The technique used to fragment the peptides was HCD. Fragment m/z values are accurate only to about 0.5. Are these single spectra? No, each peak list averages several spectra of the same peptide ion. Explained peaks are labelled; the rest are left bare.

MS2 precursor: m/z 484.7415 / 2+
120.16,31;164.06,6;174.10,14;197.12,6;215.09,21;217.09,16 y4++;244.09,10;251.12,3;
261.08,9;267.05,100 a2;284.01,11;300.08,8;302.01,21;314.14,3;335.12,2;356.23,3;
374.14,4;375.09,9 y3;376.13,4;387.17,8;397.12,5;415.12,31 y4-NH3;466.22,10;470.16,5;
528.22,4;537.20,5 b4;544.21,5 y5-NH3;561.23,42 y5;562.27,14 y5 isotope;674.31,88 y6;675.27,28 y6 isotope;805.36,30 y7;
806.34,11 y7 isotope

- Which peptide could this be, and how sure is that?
  1. YMIEGDLK [0.98]